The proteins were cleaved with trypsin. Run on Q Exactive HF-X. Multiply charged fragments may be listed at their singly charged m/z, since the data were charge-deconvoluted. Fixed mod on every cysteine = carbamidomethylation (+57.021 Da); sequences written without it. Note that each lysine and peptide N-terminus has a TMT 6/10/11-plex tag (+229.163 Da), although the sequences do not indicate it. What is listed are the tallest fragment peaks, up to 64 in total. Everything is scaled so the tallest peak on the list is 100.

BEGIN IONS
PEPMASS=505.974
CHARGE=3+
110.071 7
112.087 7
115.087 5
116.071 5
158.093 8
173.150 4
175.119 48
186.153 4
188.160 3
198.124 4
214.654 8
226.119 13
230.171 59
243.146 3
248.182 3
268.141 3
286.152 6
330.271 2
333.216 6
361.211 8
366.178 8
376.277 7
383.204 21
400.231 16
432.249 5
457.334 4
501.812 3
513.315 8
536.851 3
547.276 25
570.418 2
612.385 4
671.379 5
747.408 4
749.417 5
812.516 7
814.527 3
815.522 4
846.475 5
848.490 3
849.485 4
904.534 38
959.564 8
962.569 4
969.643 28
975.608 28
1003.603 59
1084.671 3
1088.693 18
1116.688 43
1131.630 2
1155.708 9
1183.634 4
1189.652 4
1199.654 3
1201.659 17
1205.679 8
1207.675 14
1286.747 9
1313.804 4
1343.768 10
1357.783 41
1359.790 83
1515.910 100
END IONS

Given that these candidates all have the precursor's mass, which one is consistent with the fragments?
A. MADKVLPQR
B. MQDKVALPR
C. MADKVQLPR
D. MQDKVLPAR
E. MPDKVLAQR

Choice A (MADKVLPQR). The counts of b and y ions that match are 13 for A, 3 for B, 11 for C, 3 for D and 3 for E.

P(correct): 99%
Explained peaks:
112.09,immonium R-NH3
158.09,y1-NH3
175.12,y1
230.17,whole tag
286.15,y2-NH3
333.22,a1
361.21,b1
383.20,y3-NH3
400.23,y3
432.25,b2
513.32,y4
547.28,b3
570.42,int. KVL
612.39,y5
904.53,b4
969.64,y6
975.61,a5
1003.60,b5
1084.67,y7
1088.69,a6
1116.69,b6
1155.71,y8
1515.91,precursor